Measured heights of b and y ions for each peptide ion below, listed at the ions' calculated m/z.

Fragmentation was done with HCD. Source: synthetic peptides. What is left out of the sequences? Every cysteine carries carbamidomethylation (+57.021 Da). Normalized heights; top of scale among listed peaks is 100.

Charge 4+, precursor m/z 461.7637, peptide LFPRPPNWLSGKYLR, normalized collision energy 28
175.119	2	y1
261.160	6	b2
288.203	1	y2
290.184	1	y4^2
318.695	2	y5^2
362.211	5	y6^2
418.753	2	y7^2
444.247	1	y11^3
451.266	3	y3
496.281	1	y12^3
504.774	1	b8^2
511.793	1	y8^2
528.632	100	y13^3
568.814	1	y9^2
577.654	6	y14^3
579.361	1	y4
617.341	1	y10^2
636.383	6	y5
665.867	7	y11^2
723.415	21	y6
743.917	1	y12^2
792.444	1	y13^2
836.499	3	y7
1008.541	1	b8
1022.578	1	y8
1556.837	1	b13

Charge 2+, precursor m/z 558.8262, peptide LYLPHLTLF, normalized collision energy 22
166.086	50	y1
277.155	77	b2
279.170	13	y2
390.239	14	b3
419.745	4	b7^2
420.753	5	y7^2
476.287	8	b8^2
624.350	4	b5
630.361	8	y5
727.414	62	y6
737.434	5	b6
838.482	22	b7
840.498	100	y7
951.566	37	b8
1003.561	22	y8

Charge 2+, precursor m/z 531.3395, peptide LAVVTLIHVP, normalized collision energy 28
116.071	16	y1
185.128	100	b2
215.139	9	y2
284.197	74	b3
340.211	3	y6^2
352.198	20	y3
383.265	14	b4
389.745	4	y7^2
424.274	7	b8^2
439.279	9	y8^2
465.282	27	y4
473.808	2	b9^2
484.313	7	b5
578.366	13	y5
597.397	5	b6
679.414	67	y6
710.481	3	b7
778.482	45	y7
847.540	7	b8
877.551	30	y8
946.608	6	b9
948.588	9	y9